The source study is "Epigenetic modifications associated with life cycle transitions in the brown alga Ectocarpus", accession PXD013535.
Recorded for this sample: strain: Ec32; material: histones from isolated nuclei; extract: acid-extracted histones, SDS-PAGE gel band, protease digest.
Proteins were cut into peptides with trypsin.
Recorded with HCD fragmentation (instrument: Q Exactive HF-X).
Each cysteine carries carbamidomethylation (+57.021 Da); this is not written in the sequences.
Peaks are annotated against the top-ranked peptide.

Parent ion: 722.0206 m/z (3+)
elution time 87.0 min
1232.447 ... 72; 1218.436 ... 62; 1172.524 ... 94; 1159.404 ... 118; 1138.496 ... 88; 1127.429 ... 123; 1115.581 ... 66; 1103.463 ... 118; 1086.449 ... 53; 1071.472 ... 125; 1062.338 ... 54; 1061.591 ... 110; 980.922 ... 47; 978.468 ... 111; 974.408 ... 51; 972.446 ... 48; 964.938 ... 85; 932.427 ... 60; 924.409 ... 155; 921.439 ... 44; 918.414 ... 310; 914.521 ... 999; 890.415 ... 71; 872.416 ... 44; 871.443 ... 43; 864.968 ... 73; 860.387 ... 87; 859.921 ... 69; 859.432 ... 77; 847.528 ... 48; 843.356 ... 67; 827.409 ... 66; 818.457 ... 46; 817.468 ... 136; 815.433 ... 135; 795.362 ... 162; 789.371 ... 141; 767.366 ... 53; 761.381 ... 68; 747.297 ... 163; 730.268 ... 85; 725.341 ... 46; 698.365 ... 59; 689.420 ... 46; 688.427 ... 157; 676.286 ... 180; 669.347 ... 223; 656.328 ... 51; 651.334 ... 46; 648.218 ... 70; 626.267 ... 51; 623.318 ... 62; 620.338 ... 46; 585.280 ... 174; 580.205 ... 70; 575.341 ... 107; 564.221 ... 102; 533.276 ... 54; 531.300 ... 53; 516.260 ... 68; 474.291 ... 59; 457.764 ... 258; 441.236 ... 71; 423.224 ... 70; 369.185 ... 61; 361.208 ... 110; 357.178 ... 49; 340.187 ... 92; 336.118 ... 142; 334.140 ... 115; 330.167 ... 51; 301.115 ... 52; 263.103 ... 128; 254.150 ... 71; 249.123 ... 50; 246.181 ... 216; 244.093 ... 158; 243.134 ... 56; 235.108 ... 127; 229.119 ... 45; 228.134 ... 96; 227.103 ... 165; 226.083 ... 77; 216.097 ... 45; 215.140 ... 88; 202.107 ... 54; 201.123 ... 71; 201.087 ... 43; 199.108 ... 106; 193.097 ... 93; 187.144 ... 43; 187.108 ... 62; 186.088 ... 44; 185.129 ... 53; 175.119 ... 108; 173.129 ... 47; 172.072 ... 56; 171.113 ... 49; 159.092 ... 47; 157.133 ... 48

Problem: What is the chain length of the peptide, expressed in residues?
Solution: It contains 19 residues.

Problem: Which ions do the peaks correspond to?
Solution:
- 246.18: y2+ +VK
- 361.21: y3+ +D
- 474.29: y4+ +I
- 575.34: y5+ +T
- 688.43: y6+ +L
- 817.47: y7+ +E
- 914.52: y8+ +P
- 457.76: y8++
- 1061.59: y9+ +F
- 531.30: y9++
- 172.07: b2+ +GN
- 301.12: b3+ +E
- 747.30: b7+
- 860.39: b8+ +L
- 1103.46: b10+ +NE
- 730.27: b7-NH3+
- 843.36: b8-NH3+
- 1086.45: b10-NH3+
- 330.17: int. TID
- 340.19: int. PEL
- 357.18: int. LNE
- 441.24: int. PELT
- 669.35: int. PELTID

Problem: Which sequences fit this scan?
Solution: GNEM[+15.9949]AEVLNEFPELTIDVK (near certain, 99%)